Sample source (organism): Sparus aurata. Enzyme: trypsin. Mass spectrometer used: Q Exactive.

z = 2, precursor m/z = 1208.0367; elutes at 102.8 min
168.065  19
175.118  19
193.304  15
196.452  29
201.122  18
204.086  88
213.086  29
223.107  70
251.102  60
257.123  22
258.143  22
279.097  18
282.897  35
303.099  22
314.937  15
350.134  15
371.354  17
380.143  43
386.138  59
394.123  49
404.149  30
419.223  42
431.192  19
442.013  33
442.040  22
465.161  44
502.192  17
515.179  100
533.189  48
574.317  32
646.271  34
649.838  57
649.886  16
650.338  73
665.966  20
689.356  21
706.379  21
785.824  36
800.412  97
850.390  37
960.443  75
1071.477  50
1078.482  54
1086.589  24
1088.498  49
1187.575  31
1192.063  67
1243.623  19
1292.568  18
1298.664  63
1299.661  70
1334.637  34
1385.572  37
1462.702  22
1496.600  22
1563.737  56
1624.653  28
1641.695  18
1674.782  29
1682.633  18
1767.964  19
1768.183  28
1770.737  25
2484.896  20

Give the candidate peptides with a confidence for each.
DYDAMGAQTQFVQC[Carbamidomethyl]PEGELQK (99%)

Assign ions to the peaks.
{"y7": 800.41, "y8": 960.44, "a2": 251.10, "y13": 1563.74, "y9-NH3": 1071.48, "b3": 394.12, "y9": 1088.50, "b4": 465.16, "y11": 1334.64, "y5": 574.32, "y10": 1187.58, "y14-NH3": 1674.78, "y12": 1462.70, "y2-NH3": 258.14, "GAQ internal": 257.12, "b2": 279.10, "YDA internal": 350.13}

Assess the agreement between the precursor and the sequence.
Compared with the calculated m/z (1208.0332), the error amounts to +2.9 ppm.